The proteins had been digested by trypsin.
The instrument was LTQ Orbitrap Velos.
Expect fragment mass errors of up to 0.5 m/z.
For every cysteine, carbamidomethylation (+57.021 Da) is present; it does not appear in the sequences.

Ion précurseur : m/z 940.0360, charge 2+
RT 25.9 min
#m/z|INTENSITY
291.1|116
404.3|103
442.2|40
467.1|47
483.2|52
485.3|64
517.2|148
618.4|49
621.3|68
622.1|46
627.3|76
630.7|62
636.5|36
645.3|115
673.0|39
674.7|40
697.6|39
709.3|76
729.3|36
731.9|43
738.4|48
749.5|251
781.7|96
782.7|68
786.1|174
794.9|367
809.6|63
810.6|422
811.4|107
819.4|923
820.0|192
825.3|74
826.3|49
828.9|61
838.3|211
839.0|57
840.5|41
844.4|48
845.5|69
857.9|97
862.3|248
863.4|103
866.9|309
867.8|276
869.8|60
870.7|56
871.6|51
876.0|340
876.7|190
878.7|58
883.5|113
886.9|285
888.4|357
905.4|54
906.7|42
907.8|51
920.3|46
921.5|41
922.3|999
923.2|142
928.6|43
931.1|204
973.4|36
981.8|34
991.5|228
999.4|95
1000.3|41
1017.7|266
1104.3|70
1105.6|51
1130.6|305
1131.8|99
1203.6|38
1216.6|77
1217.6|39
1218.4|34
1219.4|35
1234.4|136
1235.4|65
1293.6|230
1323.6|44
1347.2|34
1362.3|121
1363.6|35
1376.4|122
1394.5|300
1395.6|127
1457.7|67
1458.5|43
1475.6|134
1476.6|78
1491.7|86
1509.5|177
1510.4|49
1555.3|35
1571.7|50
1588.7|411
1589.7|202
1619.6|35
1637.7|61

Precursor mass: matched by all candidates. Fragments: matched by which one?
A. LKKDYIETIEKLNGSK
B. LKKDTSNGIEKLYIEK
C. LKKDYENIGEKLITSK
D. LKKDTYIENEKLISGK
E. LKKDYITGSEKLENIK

Choice D, LKKDTYIENEKLISGK. How many b and y ions does each candidate match? 15 for A, 12 for B, 8 for C, 27 for D and 13 for E.

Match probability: 99%
Ions assigned: y3 = 291.1, y4 = 404.3, b4-H2O = 467.1, b4 = 485.3, y5 = 517.2, y6-H2O = 627.3, y6 = 645.3, b6 = 749.5, b13++ = 794.9, y14++ = 819.4, b14++ = 838.3, b7-H2O = 844.4, b7-NH3 = 845.5, b7 = 862.3, b7 M+1 = 863.4, b15++ = 866.9, y15++ = 883.5, y8 = 888.4, precursor-H2O++ = 931.1, b8-H2O = 973.4, b8 = 991.5, y9-H2O = 999.4, y10 = 1130.6, b10-H2O = 1216.6, b10 = 1234.4, b10 M+1 = 1235.4, y11 = 1293.6, y12 = 1394.5, y12 M+1 = 1395.6, b12-H2O = 1457.7, b12 = 1475.6, b12 M+1 = 1476.6, y13-H2O = 1491.7, y13 = 1509.5, y13 M+1 = 1510.4, b13-NH3 = 1571.7, b13 = 1588.7, b13 M+1 = 1589.7, y14-H2O = 1619.6, y14 = 1637.7